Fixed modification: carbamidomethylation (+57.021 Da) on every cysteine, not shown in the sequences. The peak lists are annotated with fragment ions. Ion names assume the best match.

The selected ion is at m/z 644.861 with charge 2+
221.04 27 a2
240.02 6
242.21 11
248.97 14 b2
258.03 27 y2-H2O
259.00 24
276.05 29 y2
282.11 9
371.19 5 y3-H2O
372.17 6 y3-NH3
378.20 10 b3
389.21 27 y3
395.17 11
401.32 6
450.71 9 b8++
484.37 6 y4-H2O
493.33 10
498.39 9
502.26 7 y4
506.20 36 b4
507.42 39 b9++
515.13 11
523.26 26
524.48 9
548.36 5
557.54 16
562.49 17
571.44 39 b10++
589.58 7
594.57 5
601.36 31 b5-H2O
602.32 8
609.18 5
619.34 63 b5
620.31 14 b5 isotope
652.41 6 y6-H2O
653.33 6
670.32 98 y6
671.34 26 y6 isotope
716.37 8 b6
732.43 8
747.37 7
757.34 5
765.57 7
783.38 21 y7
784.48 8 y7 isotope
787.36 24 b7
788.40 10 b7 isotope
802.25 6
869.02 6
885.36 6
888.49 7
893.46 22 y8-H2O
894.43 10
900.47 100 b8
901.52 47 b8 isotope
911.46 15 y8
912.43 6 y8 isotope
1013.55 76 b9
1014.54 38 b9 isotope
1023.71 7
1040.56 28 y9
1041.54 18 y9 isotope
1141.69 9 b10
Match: TFEKLPALLQE
Match probability: 99%
Monoisotopic mass: 1287.7075 Da; Explained intensity: 78%; Cleavages seen: 9 of 10; Protein: Probable ATP-citrate synthase subunit 1 (SPBC1703.07, Q9P7W3); Location: 309-319; Precursor neutral mass: 1287.707 Da

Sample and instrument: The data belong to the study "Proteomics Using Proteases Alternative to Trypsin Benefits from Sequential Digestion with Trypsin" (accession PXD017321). Source organism: Schizosaccharomyces pombe OY26. Setup: LTQ Orbitrap Elite, CID. The fragment scans are low resolution (about ±0.5 m/z).